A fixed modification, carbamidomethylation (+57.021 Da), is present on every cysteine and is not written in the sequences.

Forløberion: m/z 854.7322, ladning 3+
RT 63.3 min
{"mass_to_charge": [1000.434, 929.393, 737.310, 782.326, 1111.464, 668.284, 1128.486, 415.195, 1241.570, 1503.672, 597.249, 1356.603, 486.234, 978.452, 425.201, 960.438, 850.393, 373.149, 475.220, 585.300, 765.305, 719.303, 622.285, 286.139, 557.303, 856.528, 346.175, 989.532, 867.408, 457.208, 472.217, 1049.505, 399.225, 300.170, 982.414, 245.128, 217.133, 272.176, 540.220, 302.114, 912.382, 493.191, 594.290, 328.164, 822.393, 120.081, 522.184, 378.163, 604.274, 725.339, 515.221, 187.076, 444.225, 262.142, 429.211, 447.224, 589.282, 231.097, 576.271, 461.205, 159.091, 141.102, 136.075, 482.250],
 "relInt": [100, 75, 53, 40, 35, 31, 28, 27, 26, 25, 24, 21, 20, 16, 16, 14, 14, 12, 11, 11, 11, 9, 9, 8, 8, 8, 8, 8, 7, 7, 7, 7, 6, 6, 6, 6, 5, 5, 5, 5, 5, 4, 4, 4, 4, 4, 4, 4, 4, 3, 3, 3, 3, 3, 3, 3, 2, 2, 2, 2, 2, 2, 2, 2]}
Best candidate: LWDAVPFTEFDLQAFNAGDYDK 99%
Molecular formula: C120H164N26O37; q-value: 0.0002; Protein: Alpha-1,4 glucan phosphorylase (PPAR00522_LOCUS10682, A0A7S0V133); Protein positions: 283-304; Residues the ladder does not order: L1-W2, P6-E9, D21-K22
Fragment ions: 120.081 immonium F | 136.075 immonium Y | 159.091 immonium W | 217.133 internal-PF-CO | 231.097 internal-TE | 245.128 internal-PF | 262.142 y2 | 272.176 a2 | 286.139 internal-DAV | 300.170 b2 | 302.114 internal-WD | 328.164 internal-PFT-H2O | 346.175 internal-PFT | 373.149 internal-WDA | 378.163 internal-FTE | 415.195 b3 | 425.201 y3 | 472.217 internal-WDAV | 475.220 internal-PFTE | 486.234 b4 | 493.191 internal-TEFD | 540.220 y4 | 557.303 a5 | 585.300 b5 | 597.249 y5 | 622.285 internal-PFTEF | 668.284 y6 | 737.310 internal-PFTEFD | 765.305 y7-NH3 | 782.326 y7 | 912.382 y8-NH3 | 929.393 y8 | 982.414 y9-H2O | 1000.434 y9 | 1111.464 y10-NH3 | 1128.486 y10 | 1241.570 y11 | 1356.603 y12 | 1503.672 y13

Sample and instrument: The material is from Polytomella sp. SAG 198.80. Conditions of this sample: strain: SAG 198.80; material: cells; medium: HAP medium with acetate (1 gC/L); time: exponential growth phase. The proteins had been digested by trypsin. Note that the instrument was Q Exactive HF.